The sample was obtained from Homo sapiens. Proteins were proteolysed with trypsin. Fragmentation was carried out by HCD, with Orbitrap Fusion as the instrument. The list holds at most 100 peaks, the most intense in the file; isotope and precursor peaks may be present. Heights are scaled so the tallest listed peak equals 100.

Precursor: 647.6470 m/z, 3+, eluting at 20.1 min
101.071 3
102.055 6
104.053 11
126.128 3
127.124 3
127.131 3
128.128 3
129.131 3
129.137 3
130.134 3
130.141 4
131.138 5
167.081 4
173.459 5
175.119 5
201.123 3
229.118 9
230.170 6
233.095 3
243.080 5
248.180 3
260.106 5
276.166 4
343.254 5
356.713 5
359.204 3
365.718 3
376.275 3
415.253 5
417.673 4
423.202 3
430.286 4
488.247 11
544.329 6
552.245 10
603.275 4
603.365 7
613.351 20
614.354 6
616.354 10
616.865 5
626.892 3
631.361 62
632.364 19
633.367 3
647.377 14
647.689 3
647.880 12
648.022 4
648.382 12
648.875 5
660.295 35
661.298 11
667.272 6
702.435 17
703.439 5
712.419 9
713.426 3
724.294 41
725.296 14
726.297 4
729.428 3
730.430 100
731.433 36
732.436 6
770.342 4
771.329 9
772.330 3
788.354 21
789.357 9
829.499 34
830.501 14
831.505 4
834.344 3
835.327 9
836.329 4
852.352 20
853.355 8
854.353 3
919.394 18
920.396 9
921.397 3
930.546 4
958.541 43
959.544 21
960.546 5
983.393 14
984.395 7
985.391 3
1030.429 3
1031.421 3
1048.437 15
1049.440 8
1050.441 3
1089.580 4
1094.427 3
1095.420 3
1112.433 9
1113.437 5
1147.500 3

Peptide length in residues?
Peptide length = 16 residues.

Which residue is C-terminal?
R = arginine.

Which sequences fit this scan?
[TMT6plex]-ISGGSVVEMQGDEM[Oxidation]TR - 99%

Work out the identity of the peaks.
y1 at 175.119; y2 at 276.166; y3 at 423.202; y4 at 552.245; y5 at 667.272; y6 at 724.294; y7 at 852.352; y8 at 983.393; y9 at 1112.433; b1 at 343.254; b2 at 430.286; b4 at 544.329; b5 at 631.361; b6 at 730.430; b7 at 829.499; b8 at 958.541; b9 at 1089.580; y3-CH4SO at 359.204; y4-CH4SO at 488.247; y5-CH4SO at 603.275; y6-CH4SO at 660.295; y7-CH4SO at 788.354; y7-H2O at 834.344; y7-NH3 at 835.327; y7-H2O(2+) at 417.673; y8-CH4SO at 919.394; y9-CH4SO at 1048.437; y9-H2O at 1094.427; y10-CH4SO at 1147.500; b5-H2O at 613.351; b6-H2O at 712.419; a5 at 603.365; a6 at 702.435; a8 at 930.546; internal VE-CO at 201.123; internal VE at 229.118; internal MQ at 260.106; imm(Q) at 101.071; imm(E) at 102.055; imm(M) at 104.053; tag ion at 230.170; tag reporter at 126.128; tag reporter at 127.124; tag reporter at 127.131; tag reporter at 128.128; tag reporter at 129.131; tag reporter at 129.137; tag reporter at 130.134; tag reporter at 130.141; tag reporter at 131.138; b5-H2O+i at 614.354; b5+i at 632.364; b5+2i at 633.367; y6-CH4SO+i at 661.298; a6+i at 703.439; b6-H2O+i at 713.426; y6+i at 725.296; y6+2i at 726.297; b6+i at 731.433; b6+2i at 732.436; y7-CH4SO+i at 789.357; b7+i at 830.501; b7+2i at 831.505; y7-NH3+i at 836.329; y7+i at 853.355; y7+2i at 854.353; y8-CH4SO+i at 920.396; y8-CH4SO+2i at 921.397; b8+i at 959.544; b8+2i at 960.546; y8+i at 984.395; y8+2i at 985.391; y9-CH4SO+i at 1049.440; y9-CH4SO+2i at 1050.441; y9-H2O+i at 1095.420; y9+i at 1113.437

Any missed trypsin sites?
No, none.

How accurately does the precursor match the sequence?
+0.5 ppm, based on a calculated m/z of 647.6467.

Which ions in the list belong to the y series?
y1, y2, y3, y4, y5, y6, y7, y8 and y9.

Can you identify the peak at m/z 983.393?
m/z 983.393 is assigned as y8, that is, the last 8 residues (MQGDEMTR), charge 1+.